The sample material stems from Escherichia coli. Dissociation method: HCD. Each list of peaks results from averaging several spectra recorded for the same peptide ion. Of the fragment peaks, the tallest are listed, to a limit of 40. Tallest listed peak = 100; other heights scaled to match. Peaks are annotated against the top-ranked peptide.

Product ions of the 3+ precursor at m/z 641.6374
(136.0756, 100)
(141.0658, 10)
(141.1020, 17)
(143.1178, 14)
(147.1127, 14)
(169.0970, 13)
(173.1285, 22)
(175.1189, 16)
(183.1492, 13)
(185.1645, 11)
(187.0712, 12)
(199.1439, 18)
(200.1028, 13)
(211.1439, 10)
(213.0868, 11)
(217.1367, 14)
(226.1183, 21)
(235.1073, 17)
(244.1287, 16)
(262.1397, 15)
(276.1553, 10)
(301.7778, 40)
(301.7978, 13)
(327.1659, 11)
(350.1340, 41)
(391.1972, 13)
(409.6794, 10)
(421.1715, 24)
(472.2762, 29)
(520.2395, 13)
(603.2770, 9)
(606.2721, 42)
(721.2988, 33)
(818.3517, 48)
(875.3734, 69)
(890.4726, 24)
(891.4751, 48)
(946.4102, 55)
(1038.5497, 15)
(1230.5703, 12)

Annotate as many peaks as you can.
y1 +K = 147.1127, y2 +E = 276.1553, y6 = 606.2721, y7 +D = 721.2988, y8 +P = 818.3517, y8^2 = 409.6794, y9 +G = 875.3734, y10 +A = 946.4102, b2 +AD = 187.0712, b3 +Y = 350.1340, b4 +A = 421.1715, b5 +V = 520.2395, internal-PD = 213.0868, internal-AGP = 226.1183, internal-YA = 235.1073, Imm-Y = 136.0756

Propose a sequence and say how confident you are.
ADYAVSISGIAGPDGGSEEK (confidence 99%)

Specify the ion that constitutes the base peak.
The ion Imm-Y gives the peak at m/z 136.0756; it corresponds to the immonium ion of tyrosine.